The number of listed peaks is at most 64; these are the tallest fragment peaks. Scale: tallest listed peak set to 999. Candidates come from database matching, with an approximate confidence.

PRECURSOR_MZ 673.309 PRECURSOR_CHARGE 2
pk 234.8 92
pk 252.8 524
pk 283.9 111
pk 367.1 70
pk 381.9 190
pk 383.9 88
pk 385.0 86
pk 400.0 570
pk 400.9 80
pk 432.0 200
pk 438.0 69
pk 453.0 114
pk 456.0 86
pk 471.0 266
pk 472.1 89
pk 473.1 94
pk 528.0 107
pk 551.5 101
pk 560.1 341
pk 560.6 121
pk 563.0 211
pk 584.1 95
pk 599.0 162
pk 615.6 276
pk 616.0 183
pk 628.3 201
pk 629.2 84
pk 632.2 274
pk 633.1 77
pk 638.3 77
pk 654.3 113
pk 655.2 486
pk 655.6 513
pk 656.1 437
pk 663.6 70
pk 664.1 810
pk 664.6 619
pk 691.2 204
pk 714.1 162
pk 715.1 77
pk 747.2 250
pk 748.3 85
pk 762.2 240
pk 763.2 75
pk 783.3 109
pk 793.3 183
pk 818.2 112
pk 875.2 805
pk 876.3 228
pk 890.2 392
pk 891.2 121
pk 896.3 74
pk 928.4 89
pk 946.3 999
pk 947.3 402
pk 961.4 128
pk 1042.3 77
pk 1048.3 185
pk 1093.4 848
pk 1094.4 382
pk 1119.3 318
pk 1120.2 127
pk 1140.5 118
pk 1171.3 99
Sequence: DHFAGADSLQER (0.99)
Molecular formula: C56H84N18O21; Theoretical neutral mass: 1344.6058 Da; Explained intensity: 57%; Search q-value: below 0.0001; Protein match: Alpha/beta hydrolase (HLI17_31335, A0A7Y2RB29); Order not shown by the fragments: S8-L9
Annotation: b2-H2O (234.8), b2 (252.8), b3-H2O (381.9), b3 (400.0), b3 M+1 (400.9), y3 (432.0), y8++ (438.0), b4-H2O (453.0), b4 (471.0), b4 M+1 (472.1), b5 (528.0), b6 (599.0), y11++ (615.6), y5 (632.2), y5 M+1 (633.1), parent-H2O++ (664.1), b7 (714.1), b7 M+1 (715.1), y6 (747.2), y6 M+1 (748.3), y7 (818.2), y8 (875.2), y8 M+1 (876.3), b9-H2O (896.3), y9 (946.3), y9 M+1 (947.3), b10 (1042.3), y10 (1093.4), y10 M+1 (1094.4), b11 (1171.3)

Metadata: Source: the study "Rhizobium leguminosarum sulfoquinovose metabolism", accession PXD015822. Source species: Rhizobium cf. leguminosarum. Recorded for this sample: material: whole cell lysate; treatment: sulfoquinovose. enzyme=trypsin. MS2 spectra: CID, acquired on LTQ Orbitrap Elite. Fragment masses are of low resolution, good to about 0.5 m/z.